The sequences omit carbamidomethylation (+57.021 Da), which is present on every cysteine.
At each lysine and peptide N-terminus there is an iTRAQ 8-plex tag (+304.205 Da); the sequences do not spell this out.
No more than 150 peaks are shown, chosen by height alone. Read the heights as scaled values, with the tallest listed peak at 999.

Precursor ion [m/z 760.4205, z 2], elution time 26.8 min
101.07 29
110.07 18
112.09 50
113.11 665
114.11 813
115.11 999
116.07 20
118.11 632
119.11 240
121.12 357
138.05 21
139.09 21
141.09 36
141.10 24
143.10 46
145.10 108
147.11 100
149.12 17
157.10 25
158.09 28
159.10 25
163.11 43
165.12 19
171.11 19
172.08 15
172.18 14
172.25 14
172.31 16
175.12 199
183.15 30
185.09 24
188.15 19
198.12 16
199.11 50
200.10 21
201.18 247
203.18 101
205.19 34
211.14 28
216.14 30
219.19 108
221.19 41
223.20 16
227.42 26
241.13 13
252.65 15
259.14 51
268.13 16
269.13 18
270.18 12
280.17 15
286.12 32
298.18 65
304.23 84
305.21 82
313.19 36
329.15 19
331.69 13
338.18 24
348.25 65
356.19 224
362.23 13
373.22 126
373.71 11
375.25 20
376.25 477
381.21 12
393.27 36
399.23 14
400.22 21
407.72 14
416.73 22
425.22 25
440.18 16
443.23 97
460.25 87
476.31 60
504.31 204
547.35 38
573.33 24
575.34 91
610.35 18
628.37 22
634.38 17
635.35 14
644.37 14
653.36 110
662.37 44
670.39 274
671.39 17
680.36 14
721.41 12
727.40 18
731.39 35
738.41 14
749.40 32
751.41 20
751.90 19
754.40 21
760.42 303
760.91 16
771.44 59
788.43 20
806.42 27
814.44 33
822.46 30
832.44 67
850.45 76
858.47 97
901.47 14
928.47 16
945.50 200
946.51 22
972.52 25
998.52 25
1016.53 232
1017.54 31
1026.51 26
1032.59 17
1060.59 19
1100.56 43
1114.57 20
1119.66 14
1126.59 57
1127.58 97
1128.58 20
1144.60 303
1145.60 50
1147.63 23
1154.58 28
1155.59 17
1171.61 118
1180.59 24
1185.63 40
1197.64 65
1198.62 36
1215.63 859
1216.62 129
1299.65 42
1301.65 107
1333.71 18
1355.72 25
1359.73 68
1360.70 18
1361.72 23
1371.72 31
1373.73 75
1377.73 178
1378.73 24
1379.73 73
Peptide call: AQASSTPLSPTR
Reliability: 0.99
Calculated mass: 1518.8309 Da
Precursor mass error: -2.9 ppm
Share of listed intensity explained: 67%
Cleavages seen: 10 of 11
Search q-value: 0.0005
Termini: one end was not made by the enzyme
Residues whose order the peaks leave open: P10-T11
Peaks accounted for: 175.12 y(1), 373.22 y(3), 460.25 y(4), 573.33 y(5), 670.39 y(6), 771.44 y(7), 858.47 y(8), 945.50 y(9), 1016.53 y(10), 1144.60 y(11), 376.25 b(1), 504.31 b(2), 575.34 b(3), 662.37 b(4), 749.40 b(5), 850.45 b(6), 1060.59 b(8), 1147.63 b(9), 158.09 y(1)-NH3, 259.14 y(2)-NH3, 356.19 y(3)-NH3, 443.23 y(4)-NH3, 653.36 y(6)-NH3, 754.40 y(7)-NH3, 928.47 y(9)-NH3, 998.52 y(10)-H2O, 1126.59 y(11)-H2O, 1127.58 y(11)-NH3, 644.37 b(4)-H2O, 731.39 b(5)-H2O, 832.44 b(6)-H2O, 348.25 a(1), 476.31 a(2), 547.35 a(3), 634.38 a(4), 721.41 a(5), 822.46 a(6), 1032.59 a(8), 751.41 p-H2O²⁺, 751.90 p-NH3²⁺, 760.42 p²⁺, 157.10 int SP-CO, 171.11 int TP-CO, 183.15 int PL-CO, 185.09 int SP, 199.11 int TP, 200.10 int QA, 211.14 int PL, 280.17 int PLS-H2O, 298.18 int PLS, 101.07 imm(Q), 112.09 imm(R-NH3), 113.11 tag reporter, 114.11 tag reporter, 115.11 tag reporter, 118.11 tag reporter, 119.11 tag reporter, 121.12 tag reporter, 671.39 y(6) M+1, 760.91 p²⁺ M+1, 946.51 y(9) M+1, 1017.54 y(10) M+1, 1128.58 y(11)-NH3 M+1, 1145.60 y(11) M+1

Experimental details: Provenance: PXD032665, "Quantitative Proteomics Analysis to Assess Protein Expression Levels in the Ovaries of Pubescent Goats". Derived from Capra hircus. Sample details: strain: Anhui white goat; material: ovary; itraq mix: prepubertal and pubertal ovaries. For digestion, trypsin was used. MS used: Q Exactive HF.